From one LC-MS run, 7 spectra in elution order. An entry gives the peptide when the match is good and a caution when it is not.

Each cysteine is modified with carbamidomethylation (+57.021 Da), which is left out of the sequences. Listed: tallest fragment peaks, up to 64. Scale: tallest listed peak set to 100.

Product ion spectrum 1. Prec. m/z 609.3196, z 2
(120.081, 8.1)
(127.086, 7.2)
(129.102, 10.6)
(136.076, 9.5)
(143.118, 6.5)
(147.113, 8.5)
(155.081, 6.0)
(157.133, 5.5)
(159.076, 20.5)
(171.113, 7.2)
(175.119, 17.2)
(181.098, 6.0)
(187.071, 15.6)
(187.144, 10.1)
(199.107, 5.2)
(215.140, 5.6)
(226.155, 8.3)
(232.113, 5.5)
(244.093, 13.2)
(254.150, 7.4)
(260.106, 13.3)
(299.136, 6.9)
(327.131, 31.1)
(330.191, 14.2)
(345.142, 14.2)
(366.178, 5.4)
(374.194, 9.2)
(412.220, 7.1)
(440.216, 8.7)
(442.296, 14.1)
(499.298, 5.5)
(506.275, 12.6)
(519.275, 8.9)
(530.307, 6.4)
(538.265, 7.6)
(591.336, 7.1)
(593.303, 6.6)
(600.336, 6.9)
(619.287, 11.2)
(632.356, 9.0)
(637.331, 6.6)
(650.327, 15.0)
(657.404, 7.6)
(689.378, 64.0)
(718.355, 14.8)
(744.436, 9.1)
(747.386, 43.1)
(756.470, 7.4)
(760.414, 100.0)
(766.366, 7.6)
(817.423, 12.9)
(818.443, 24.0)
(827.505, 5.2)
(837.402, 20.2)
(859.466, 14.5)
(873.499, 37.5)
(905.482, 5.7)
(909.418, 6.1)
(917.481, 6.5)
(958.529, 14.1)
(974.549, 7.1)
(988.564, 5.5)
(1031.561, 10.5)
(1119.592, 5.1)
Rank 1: VCVDTILNQR
Estimated confidence: fairly high, 85%
Share of listed intensity explained: 10% | Organism: Mycobacterium tuberculosis
Fragment matches:
m/z 175.12: y1+
m/z 530.31: y4+
m/z 744.44: y6+
m/z 859.47: y7+
m/z 958.53: y8+
m/z 260.11: b2+
m/z 232.11: a2+

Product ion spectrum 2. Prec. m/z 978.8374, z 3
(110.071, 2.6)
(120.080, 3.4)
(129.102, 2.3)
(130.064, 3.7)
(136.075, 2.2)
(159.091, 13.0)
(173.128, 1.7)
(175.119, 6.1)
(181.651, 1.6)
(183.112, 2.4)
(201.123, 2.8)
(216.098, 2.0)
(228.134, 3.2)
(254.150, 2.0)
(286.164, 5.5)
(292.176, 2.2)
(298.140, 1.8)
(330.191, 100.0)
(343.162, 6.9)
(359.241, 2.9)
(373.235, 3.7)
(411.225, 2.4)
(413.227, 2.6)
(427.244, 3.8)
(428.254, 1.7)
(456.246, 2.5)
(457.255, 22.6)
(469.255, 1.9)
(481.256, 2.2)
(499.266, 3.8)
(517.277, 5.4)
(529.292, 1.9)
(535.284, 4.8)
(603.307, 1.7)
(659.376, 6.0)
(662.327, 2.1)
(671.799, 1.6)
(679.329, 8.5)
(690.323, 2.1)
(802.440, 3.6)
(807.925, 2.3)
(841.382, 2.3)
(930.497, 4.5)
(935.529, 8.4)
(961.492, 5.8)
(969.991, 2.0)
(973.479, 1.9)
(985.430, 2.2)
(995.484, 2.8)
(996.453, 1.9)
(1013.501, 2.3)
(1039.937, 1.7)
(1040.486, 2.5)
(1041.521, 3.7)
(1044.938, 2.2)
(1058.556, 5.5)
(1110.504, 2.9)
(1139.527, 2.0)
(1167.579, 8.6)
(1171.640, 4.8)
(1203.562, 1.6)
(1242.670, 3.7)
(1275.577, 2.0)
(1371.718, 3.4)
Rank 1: no reliable match

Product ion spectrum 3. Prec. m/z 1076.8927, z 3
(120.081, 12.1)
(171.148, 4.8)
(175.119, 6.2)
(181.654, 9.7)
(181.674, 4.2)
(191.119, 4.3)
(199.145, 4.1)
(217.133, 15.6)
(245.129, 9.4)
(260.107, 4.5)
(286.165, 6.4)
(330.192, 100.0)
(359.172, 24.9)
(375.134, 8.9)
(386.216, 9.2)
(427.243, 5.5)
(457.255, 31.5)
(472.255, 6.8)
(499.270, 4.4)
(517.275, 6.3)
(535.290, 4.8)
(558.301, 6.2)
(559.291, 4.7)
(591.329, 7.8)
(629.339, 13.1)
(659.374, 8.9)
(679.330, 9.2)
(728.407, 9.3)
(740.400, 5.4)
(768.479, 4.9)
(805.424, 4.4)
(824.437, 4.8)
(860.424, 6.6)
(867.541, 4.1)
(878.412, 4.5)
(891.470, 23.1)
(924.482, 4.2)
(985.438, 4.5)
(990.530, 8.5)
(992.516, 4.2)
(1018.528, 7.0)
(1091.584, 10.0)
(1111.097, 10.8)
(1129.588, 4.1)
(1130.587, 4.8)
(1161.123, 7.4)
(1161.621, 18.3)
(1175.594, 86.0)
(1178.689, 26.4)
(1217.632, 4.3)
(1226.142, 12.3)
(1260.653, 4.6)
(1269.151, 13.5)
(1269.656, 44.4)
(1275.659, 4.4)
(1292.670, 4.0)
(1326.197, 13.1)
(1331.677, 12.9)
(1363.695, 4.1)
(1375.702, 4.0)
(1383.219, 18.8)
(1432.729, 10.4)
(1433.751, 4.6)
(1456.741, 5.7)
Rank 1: FAPFNLSETAIRPSYGLAEATVYVATAGPGR selected as M+2
Estimated confidence: medium, 80%
Close rivals: FAPFN(deam)LSETAIRPSYGLAEATVYVATAGPGR selected as M+1 - very low, 10%
Either deamidation, or the instrument picked a heavier isotope.
Organism: Mycobacterium tuberculosis
Fragment matches (best match):
m/z 175.12: y1+
m/z 386.22: y4+
m/z 457.26: y5+
m/z 558.30: y6+
m/z 629.34: y7+
m/z 728.41: y8+
m/z 891.47: y9+
m/z 990.53: y10+
m/z 1091.58: y11+
m/z 1018.53: y20++
m/z 1161.12: y23++
m/z 1269.15: y25++
m/z 1260.65: y25-NH3++
m/z 924.48: b17-NH3++
m/z 1326.20: b25-H2O++
m/z 191.12: a2+
m/z 359.17: internal PFN
m/z 472.26: internal PFNL
m/z 559.29: internal PFNLS
m/z 120.08: imm. F
m/z 1161.62: y23++ M+1
m/z 1269.66: y25++ M+1

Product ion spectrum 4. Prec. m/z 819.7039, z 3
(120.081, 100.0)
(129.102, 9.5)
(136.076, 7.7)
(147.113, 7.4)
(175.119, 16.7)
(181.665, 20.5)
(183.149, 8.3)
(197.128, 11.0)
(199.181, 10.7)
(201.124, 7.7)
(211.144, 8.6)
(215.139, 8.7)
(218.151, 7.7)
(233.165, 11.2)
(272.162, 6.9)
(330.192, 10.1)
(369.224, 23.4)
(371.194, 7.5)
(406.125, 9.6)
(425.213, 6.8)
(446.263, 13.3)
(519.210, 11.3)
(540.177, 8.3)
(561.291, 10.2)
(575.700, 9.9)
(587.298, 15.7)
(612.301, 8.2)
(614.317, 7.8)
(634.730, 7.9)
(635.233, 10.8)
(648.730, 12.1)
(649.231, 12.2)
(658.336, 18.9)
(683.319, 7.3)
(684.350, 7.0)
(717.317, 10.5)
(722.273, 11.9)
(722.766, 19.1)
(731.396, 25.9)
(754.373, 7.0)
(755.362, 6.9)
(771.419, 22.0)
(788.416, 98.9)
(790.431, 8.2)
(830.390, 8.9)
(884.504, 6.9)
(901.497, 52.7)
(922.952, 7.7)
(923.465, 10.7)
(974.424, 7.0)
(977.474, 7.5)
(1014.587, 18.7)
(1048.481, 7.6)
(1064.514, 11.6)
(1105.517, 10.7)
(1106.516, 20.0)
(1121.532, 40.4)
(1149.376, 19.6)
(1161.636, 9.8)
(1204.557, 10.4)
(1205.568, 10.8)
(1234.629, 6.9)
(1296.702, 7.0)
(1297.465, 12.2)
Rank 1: GDFDHVPEQAFFLIGGLDDLAK with an iron(III) ion in place of three protons (+52.911 Da) (unlocalised)
Estimated confidence: low, 40%
Fragment matches:
m/z 147.11: y1+
m/z 218.15: y2+
m/z 446.26: y4+
m/z 561.29: y5+
m/z 731.40: y7+
m/z 788.42: y8+
m/z 901.50: y9+
m/z 1014.59: y10+
m/z 1149.38: b10+
m/z 648.73: b11++
m/z 722.27: b12++
m/z 129.10: y1-H2O+
m/z 201.12: y2-NH3+
m/z 197.13: internal VP
m/z 120.08: imm. F
m/z 649.23: b11++ M+1

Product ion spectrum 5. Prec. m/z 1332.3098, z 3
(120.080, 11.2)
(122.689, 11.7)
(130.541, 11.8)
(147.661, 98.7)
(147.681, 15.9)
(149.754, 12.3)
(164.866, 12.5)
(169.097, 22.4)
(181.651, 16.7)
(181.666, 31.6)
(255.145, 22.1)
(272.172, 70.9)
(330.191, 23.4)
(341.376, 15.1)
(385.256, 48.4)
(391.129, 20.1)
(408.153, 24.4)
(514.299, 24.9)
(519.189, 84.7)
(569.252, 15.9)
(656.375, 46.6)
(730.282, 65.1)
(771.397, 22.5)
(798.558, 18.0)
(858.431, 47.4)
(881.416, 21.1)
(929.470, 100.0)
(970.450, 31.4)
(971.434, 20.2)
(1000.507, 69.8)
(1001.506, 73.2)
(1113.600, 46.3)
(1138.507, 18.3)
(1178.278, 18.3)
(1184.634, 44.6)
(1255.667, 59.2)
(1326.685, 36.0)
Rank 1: M(ox)DQQPNPPDVDAFLDSTLVGDDPALAAALAASDAAELPR selected as M+1
Estimated confidence: fairly high, 90%
Share of listed intensity explained: 66% | Organism: Mycobacterium tuberculosis
Fragment matches:
m/z 272.17: y2+
m/z 385.26: y3+
m/z 514.30: y4+
m/z 656.38: y6+
m/z 771.40: y7+
m/z 858.43: y8+
m/z 929.47: y9+
m/z 1000.51: y10+
m/z 1113.60: y11+
m/z 1184.63: y12+
m/z 1255.67: y13+
m/z 391.13: b3+
m/z 519.19: b4+
m/z 730.28: b6+
m/z 255.15: y2-NH3+
m/z 169.10: internal PA
m/z 120.08: imm. F
m/z 1001.51: y10+ M+1

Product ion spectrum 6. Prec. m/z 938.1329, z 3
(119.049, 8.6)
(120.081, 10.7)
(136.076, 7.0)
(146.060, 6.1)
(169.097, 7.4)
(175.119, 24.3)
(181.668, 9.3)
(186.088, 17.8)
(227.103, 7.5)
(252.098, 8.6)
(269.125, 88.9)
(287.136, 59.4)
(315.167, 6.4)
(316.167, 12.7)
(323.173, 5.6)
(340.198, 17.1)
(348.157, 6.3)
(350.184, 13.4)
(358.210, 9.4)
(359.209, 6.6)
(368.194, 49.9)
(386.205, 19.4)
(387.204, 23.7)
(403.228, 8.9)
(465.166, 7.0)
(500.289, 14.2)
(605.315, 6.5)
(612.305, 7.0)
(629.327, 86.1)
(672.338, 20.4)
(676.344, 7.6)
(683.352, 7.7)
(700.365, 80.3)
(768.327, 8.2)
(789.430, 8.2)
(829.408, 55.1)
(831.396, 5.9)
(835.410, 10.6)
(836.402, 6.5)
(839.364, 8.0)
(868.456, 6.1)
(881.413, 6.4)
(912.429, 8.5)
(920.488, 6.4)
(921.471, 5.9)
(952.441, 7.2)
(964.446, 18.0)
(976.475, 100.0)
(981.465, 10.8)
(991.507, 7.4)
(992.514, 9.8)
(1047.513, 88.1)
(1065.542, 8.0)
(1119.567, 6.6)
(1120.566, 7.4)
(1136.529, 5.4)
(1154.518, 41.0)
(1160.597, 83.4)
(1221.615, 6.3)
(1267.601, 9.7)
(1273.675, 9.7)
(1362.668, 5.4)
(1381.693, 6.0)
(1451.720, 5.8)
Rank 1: ANTVPAFALGDYEW(kyn)ILAFEAPELDR
Estimated confidence: medium, 80%
Fragment matches:
m/z 175.12: y1+
m/z 403.23: y3+
m/z 629.33: y5+
m/z 315.17: y5++
m/z 700.37: y6+
m/z 829.41: y7+
m/z 976.48: y8+
m/z 1047.51: y9+
m/z 1160.60: y10+
m/z 1273.68: y11+
m/z 186.09: b2+
m/z 287.14: b3+
m/z 386.21: b4+
m/z 612.31: y5-NH3+
m/z 1362.67: y24-NH3++
m/z 269.13: b3-H2O+
m/z 368.19: b4-H2O+
m/z 683.35: b7-H2O+
m/z 868.46: b9-NH3+
m/z 358.21: a4+
m/z 169.10: internal PA
m/z 227.10: internal PE
m/z 316.17: internal PAF
m/z 348.16: internal AFE
m/z 387.20: internal PAFA
m/z 465.17: internal GDYE
m/z 500.29: internal PAFAL
m/z 120.08: imm. F
m/z 136.08: imm. Y

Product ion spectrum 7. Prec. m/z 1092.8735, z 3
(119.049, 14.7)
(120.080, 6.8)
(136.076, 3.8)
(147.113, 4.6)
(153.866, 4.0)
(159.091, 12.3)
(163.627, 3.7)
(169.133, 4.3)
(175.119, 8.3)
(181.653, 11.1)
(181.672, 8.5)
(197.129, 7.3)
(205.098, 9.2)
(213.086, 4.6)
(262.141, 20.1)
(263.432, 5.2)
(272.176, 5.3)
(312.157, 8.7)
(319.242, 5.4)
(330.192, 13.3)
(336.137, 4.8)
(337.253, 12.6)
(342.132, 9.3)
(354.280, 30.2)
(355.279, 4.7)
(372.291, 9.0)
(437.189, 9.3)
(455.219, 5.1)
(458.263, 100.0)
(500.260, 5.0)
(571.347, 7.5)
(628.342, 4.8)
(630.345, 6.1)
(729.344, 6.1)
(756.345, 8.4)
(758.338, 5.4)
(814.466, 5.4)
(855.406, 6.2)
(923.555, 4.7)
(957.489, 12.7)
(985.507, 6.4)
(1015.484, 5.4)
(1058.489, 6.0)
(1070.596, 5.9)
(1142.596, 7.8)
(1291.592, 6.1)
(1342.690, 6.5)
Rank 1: GFMTPDEISDVVVWLAGDGSGALSGNQIPVDK selected as M+2
Estimated confidence: fairly high, 90%
Share of listed intensity explained: 52% | Organism: Mycobacterium tuberculosis
Fragment matches:
m/z 147.11: y1+
m/z 262.14: y2+
m/z 458.26: y4+
m/z 571.35: y5+
m/z 957.49: y9+
m/z 1070.60: y10+
m/z 1342.69: y14+
m/z 205.10: b2+
m/z 336.14: b3+
m/z 437.19: b4+
m/z 1291.59: b12+
m/z 169.13: internal PV-CO
m/z 197.13: internal PV
m/z 213.09: internal PD
m/z 312.16: internal PVD
m/z 342.13: internal PDE
m/z 120.08: imm. F
m/z 159.09: imm. W

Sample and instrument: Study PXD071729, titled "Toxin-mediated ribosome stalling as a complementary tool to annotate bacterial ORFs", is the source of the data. The sample under study is from Mycobacterium tuberculosis H37Rv. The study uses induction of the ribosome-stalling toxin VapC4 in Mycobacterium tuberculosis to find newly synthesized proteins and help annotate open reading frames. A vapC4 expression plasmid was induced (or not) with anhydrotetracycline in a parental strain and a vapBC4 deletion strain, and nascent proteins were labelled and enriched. Proteolysis was carried out with trypsin. MS used: Orbitrap Eclipse.